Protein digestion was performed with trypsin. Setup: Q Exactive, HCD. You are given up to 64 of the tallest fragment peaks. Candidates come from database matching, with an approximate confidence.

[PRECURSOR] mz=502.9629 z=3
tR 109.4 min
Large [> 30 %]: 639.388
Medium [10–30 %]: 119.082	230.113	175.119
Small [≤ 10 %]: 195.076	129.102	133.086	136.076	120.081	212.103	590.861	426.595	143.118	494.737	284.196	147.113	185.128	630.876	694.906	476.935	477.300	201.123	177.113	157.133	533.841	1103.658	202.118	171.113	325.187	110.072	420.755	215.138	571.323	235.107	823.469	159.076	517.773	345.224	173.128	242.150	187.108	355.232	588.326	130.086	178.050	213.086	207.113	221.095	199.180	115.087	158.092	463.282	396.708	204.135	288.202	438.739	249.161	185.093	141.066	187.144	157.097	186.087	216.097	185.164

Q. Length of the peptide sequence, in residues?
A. The peptide is 13 residues long.

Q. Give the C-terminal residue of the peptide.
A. Arginine, i.e. R.

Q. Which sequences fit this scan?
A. TQPNLLIRPAVER
Assignment confidence: 99%

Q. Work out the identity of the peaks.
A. 143.118 (int(AV-CO)) | 158.092 (y1-NH3) | 171.113 (int(AV)) | 175.119 (y1) | 202.118 (y3²⁺) | 212.103 (b2-H2O) | 213.086 (b2-NH3) | 230.113 (b2) | 325.187 (int(PNL)) | 420.755 (y7²⁺) | 426.595 (y11³⁺) | 477.300 (y8²⁺) | 533.841 (y9²⁺) | 571.323 (y5) | 590.861 (y10²⁺) | 630.876 (y11-NH3²⁺) | 639.388 (y11²⁺) | 694.906 (y12-NH3²⁺)